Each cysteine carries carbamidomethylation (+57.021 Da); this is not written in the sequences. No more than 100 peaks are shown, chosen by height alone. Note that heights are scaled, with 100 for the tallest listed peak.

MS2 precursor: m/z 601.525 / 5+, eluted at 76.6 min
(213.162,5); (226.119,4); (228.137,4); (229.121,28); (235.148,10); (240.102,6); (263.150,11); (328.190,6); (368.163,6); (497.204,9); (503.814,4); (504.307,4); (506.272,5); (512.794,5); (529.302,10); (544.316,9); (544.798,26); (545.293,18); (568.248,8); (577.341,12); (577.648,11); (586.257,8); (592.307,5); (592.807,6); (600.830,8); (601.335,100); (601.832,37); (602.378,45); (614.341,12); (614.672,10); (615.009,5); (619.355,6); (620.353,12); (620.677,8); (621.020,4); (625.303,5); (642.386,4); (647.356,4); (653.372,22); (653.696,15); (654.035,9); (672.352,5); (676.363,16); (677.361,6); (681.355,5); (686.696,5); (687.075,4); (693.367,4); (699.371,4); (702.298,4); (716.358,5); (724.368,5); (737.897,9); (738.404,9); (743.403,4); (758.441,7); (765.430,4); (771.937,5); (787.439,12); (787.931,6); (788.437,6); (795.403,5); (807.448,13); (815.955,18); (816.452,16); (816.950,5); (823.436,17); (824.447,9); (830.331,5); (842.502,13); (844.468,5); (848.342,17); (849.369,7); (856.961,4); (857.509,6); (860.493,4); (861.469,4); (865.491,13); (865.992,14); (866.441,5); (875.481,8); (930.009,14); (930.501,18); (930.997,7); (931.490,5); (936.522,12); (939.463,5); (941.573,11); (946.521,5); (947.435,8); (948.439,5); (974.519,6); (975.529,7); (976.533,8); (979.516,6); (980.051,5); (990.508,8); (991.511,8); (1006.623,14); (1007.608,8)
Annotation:
240.102: b2-H2O
328.190: int(VVE)
368.163: b3-H2O
497.204: b4-H2O
503.814: y10^2
544.316: y15^3
568.248: b5-H2O
586.257: b5
620.353: y17^3
653.372: y18^3
765.430: y14^2
807.448: y15-NH3^2
815.955: y15^2
816.452: y15^2 M+1
816.950: y15^2 M+2
830.331: b7-H2O
848.342: b7
856.961: y16-NH3^2
865.491: y16^2
865.992: y16^2 M+1
930.009: y17^2
947.435: b8
948.439: b8 M+1
1006.623: y10
First choice: EQQEAFDVVVEVTEEHKPSAVAHVVVK
Match confidence: fairly high, 90%
Alternatives: none close
Modifications: none
Backbone bonds with an ion: 9 of 26
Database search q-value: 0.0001
Protein match: Protocadherin Fat 1 (FAT1, Q14517)
Organism: Homo sapiens

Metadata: Origin (species): Homo sapiens. The sample: strain: HK-2; material: cells. Proteolytic enzyme: trypsin. Peptides were fragmented with HCD and the spectra were recorded on Q Exactive.